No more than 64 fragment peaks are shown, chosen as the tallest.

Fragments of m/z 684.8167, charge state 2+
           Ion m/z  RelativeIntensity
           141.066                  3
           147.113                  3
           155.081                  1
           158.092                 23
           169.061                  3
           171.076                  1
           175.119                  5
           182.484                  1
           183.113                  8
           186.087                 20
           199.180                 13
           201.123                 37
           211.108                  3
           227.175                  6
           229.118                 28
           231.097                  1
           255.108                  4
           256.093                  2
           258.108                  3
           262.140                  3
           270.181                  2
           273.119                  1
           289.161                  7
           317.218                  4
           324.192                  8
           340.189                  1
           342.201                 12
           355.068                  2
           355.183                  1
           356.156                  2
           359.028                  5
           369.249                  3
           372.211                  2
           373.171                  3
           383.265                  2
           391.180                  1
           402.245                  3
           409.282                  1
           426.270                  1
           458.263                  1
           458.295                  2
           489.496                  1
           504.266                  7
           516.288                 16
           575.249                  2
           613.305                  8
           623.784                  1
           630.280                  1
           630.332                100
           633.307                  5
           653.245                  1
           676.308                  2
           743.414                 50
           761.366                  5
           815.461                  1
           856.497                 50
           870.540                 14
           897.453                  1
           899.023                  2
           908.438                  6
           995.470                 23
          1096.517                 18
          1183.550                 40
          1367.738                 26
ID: NASTSFQELEDK
Match confidence: 99%
Competing matches: none in contention
Modified residues: none
Calculated monoisotopic mass: 1367.6205 Da
Precursor mass error: -1.2 ppm
Explained intensity: 28%
Cleavages seen: 10 of 11
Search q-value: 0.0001
From protein: DnaJ homolog subfamily C member 2 (Dnajc2, P54103)
Residues: 45-56
Neutral mass: 1367.619 Da
What each peak is:
y1+: 147.113
a2+: 158.092
b2-NH3+: 169.061
b2+: 186.087
b3-H2O+: 255.108
b3-NH3+: 256.093
y2+: 262.140
b3+: 273.119
b4-H2O+: 356.156
y3-H2O+: 373.171
y3+: 391.180
y4+: 504.266
y5+: 633.307
prec-NH3++: 676.308
y6+: 761.366
y7+: 908.438
y8+: 995.470
y9+: 1096.517
y10+: 1183.550

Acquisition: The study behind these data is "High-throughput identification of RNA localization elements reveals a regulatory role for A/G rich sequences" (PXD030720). Organism of origin: Mus musculus. Conditions of this sample: material: RNA pull-down eluate from differentiated neuronal cell lysate; extract: desthiobiotinylated RNA affinity purification. The peptides come from proteins digested with trypsin. For these measurements the instrument was Q Exactive HF. Processing: isotope clusters collapsed and converted to charge 1; other peaks left as measured.